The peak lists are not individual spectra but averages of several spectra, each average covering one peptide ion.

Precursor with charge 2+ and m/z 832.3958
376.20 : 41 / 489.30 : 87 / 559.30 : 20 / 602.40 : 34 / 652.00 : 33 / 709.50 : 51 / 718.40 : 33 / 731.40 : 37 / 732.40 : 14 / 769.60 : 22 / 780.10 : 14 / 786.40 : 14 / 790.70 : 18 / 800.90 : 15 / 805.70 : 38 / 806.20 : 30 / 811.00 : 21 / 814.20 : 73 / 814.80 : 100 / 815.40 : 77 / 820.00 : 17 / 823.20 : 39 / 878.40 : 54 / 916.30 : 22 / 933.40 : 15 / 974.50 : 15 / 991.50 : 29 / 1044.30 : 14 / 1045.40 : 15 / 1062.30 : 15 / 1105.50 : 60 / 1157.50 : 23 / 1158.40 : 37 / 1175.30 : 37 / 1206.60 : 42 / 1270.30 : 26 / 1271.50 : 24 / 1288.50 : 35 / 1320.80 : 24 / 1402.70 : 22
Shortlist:
1) DLDNTNLM(+15.99)EILNDK (almost certain)
Modifications: oxidation on M8 | Elemental formula: C68H114N18O28S | Theoretical neutral mass: 1662.7771 Da | Intensity explained: 51% | Bonds covered: 11 of 13 | Residues the ladder does not order: D1-L2, D13-K14
Fragment matches:
376.20 : 41 [y3] / 489.30 : 87 [y4] / 559.30 : 20 [b5] / 602.40 : 34 [y5] / 652.00 : 33 [none] / 709.50 : 51 [none] / 718.40 : 33 [y12^2+] / 731.40 : 37 [y6] / 732.40 : 14 [y6 iso1] / 769.60 : 22 [none] / 780.10 : 14 [none] / 786.40 : 14 [b7] / 790.70 : 18 [none] / 800.90 : 15 [none] / 805.70 : 38 [none] / 806.20 : 30 [none] / 811.00 : 21 [none] / 814.20 : 73 [none] / 814.80 : 100 [none] / 815.40 : 77 [none] / 820.00 : 17 [none] / 823.20 : 39 [precursor-H2O^2+] / 878.40 : 54 [y7] / 916.30 : 22 [b8-NH3] / 933.40 : 15 [b8] / 974.50 : 15 [y8-NH3] / 991.50 : 29 [y8] / 1044.30 : 14 [none] / 1045.40 : 15 [b9-NH3] / 1062.30 : 15 [b9] / 1105.50 : 60 [y9] / 1157.50 : 23 [b10-H2O] / 1158.40 : 37 [none] / 1175.30 : 37 [none] / 1206.60 : 42 [y10] / 1270.30 : 26 [none] / 1271.50 : 24 [none] / 1288.50 : 35 [b11] / 1320.80 : 24 [y11] / 1402.70 : 22 [b12]

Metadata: Sample source (organism): Schizosaccharomyces pombe. Fragmentation was done with CID. MS2 resolution: low (0.5 m/z tolerance).